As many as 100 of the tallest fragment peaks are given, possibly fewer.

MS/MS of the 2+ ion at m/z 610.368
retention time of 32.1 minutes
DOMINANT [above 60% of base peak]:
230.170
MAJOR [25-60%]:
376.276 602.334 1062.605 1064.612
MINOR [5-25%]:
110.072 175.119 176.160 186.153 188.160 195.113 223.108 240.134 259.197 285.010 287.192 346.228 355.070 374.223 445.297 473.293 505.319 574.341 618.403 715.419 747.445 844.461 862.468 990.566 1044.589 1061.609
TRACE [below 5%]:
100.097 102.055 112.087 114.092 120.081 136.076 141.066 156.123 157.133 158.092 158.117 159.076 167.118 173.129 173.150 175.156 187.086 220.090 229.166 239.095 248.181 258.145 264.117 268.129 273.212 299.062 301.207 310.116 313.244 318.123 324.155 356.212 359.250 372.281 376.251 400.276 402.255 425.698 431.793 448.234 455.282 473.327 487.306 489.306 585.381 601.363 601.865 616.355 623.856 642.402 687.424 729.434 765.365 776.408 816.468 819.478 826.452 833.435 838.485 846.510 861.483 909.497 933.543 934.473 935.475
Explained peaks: 376.28 = y1 +K(+229.16) | 505.32 = y2 +E | 618.40 = y3 +L | 747.45 = y4 +E | 846.51 = y5 +V | 933.54 = y6 +S | 287.19 = b1 +(+229.16)-G | 374.22 = b2 +S | 473.29 = b3 +V | 602.33 = b4 +E | 715.42 = b5 +L | 844.46 = b6 +E | 359.25 = y1-NH3 | 487.31 = y2-H2O | 729.43 = y4-H2O | 356.21 = b2-H2O | 455.28 = b3-H2O | 826.45 = b6-H2O | 259.20 = a1 | 346.23 = a2 | 445.30 = a3 | 574.34 = a4 | 687.42 = a5 | 816.47 = a6 | 601.36 = p-H2O++ | 102.06 = imm E | 230.17 = tag ion | 601.87 = p-H2O++ 13C
Call: (+229.16)-GSVELEK(+229.16) (0.99)
Elemental formula: C48[13C]8H96N10[15N]2O17
Intensity explained: 56%
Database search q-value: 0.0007
From protein: Intersectin-1 (Itsn1, Q9Z0R4)
Residues: 360-366
Taxon: Mus musculus
Residues whose order the peaks leave open: none

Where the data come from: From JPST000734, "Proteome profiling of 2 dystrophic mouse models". The biological material was derived from Mus musculus. Proteins were digested with trypsin. Acquisition details: instrument Q Exactive, fragmentation HCD.